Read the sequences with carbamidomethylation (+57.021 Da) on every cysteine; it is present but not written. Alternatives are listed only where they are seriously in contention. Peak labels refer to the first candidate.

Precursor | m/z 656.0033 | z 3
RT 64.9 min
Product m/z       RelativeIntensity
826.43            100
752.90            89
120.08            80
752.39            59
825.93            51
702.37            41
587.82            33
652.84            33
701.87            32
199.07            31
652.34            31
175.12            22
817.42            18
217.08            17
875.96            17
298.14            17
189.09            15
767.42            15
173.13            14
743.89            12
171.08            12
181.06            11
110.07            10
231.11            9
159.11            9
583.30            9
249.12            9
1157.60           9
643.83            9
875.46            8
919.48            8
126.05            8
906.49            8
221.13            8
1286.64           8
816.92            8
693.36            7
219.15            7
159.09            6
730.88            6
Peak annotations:
ion	m/z
y1	175.12
y4	583.30
y6	767.42
y10^2+	587.82
y11^2+	652.34
y12^2+	701.87
y13^2+	752.39
y14^2+	825.93
y15^2+	875.46
b2	217.08
y7-NH3	906.49
y10-NH3	1157.60
y11-NH3	1286.64
y11-NH3^2+	643.83
y12-NH3^2+	693.36
y13-NH3^2+	743.89
y14-H2O^2+	816.92
y14-NH3^2+	817.42
b2-H2O	199.07
b3-H2O	298.14
a2	189.09
internal FT-CO	221.13
internal FT-H2O	231.11
internal FT	249.12
immonium H	110.07
immonium F	120.08
y11^2+ 13C	652.84
y12^2+ 13C	702.37
y13^2+ 13C	752.90
y14^2+ 13C	826.43
y15^2+ 13C	875.96
Suggested sequence: ESVFTVEGGHRAIFFNR
Match probability: 0.99
Lower-ranked matches: none
Modifications: none
Molecular formula: C89H132N26O25
Calculated mass: 1964.9857 Da
Mass error: +1.2 ppm
Share of listed intensity explained: 91%
Taxon: Mus musculus
Measured neutral mass: 1964.988 Da
Order taken from the database: E1-S2, G8-R11, A12-I13, F14-N16

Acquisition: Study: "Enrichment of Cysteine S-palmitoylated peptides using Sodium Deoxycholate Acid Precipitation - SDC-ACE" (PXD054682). Organisms in this study: Acyrthosiphon pisum and Mus musculus. Sample details: material: tissue membrane protein fraction (pooled TMT mix of six tissues); tmt channels: kidney, heart, brain, liver, brown adipose tissue, white adipose tissue (2 replicates each), tissue mixture; extract: SDC-ACE enriched de-palmitoylated peptides; method: TMTpro labelling, high pH RP fractionation, Orbitrap Exploris 480, HCD; fraction: high pH fraction 01. Proteins were subjected to digestion with trypsin. MS2 fragmentation method: HCD.